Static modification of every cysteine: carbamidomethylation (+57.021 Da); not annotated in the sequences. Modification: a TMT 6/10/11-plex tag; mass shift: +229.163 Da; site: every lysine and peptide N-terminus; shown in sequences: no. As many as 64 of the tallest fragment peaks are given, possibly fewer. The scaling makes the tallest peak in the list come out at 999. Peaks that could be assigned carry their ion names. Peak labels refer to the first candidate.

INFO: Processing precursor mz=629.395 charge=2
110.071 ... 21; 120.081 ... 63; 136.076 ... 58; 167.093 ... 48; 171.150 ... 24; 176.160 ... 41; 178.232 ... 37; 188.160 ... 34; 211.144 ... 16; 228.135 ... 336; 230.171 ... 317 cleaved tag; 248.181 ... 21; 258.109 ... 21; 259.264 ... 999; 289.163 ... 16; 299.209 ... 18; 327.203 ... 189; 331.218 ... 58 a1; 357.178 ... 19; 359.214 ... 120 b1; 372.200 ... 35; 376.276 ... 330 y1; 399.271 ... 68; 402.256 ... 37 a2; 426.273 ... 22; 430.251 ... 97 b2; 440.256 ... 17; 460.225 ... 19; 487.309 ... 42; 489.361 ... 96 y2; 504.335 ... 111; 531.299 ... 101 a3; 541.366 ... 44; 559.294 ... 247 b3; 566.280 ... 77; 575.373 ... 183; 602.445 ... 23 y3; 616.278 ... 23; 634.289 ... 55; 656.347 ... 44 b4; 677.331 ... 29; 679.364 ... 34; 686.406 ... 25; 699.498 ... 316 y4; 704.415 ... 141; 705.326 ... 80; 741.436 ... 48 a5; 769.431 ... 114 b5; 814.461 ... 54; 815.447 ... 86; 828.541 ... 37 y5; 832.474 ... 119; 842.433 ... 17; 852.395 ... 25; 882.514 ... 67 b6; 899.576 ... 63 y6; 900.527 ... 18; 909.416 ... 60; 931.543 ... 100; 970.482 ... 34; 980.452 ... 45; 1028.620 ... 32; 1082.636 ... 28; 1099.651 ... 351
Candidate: EAEPLLK [99%]
Modifications: only the fixed ones; Molecular formula: C52[13C]8H102N10[15N]2O16; Theoretical neutral mass: 1256.7746 Da; Matched intensity: 35%; Bond coverage: 6 of 6; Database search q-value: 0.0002; Measured neutral mass: 1256.775 Da; Order not fixed by the main ion series: none

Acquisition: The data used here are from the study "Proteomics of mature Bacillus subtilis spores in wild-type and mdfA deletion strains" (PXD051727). The sample under study is from Bacillus subtilis PY79. Conditions of this sample: strain: PY79; material: mature spores; extract: high pH reversed-phase peptide fraction; fraction: 2. Protease for the digest: trypsin. The spectra were recorded on Orbitrap Fusion.